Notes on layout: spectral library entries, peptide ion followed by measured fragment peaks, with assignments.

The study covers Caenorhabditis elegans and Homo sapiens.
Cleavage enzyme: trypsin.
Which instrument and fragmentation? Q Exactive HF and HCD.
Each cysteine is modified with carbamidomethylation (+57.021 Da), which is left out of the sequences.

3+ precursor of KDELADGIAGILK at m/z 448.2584
101.071 6
102.055 7 E immonium
110.072 24
120.081 83
129.102 64 y1-H2O
130.087 34 y1-NH3
133.076 15
136.076 12
143.118 36
147.113 78 y1
155.118 6
157.133 5
169.133 5
170.060 5
171.113 20
172.072 12
173.107 9
173.128 5
175.119 16
177.102 5
183.150 19
184.073 5
185.128 5
187.072 13
187.144 7 y3 2+
197.129 6
197.165 7
199.180 8
201.123 9
205.097 11
209.104 5
214.155 8
214.180 28
221.075 5
221.103 11
226.118 10 b2-H2O
228.135 4
228.196 50
228.220 5
233.164 5
240.133 15
242.150 57 GIA internal
242.185 14 y2-H2O
243.109 5
244.129 25 b2
245.077 8
247.089 11
249.099 28
251.174 5 y5 2+
260.197 72 y2
263.131 7
266.149 5
267.109 16
274.198 4
276.163 14
279.174 14
294.180 5
299.173 5 GIAG internal
301.151 5
302.718 5
311.170 8
315.167 6
318.178 7
327.239 6
337.186 9
355.159 10 b3-H2O
355.235 8 IAGI internal
358.162 6 DEL internal
360.028 5
361.026 6
362.025 10
373.172 14 b3
373.282 12 y3
383.719 7
390.199 6
398.711 8
424.199 15
430.302 49 y4
444.290 5
458.258 5 a4
468.244 8 b4-H2O
486.259 31 b4
501.340 100 y5
516.291 19
523.265 11
529.298 5 a5
533.306 5
536.280 7
539.285 7 b5-H2O
557.294 28 b5
614.424 6 y6
629.373 16
654.307 7 b6-H2O
659.736 5
671.445 9 y7
672.321 7 b6
711.330 7 b7-H2O
729.343 28 b7
786.475 8 y8
842.417 6
Confidence: 0.99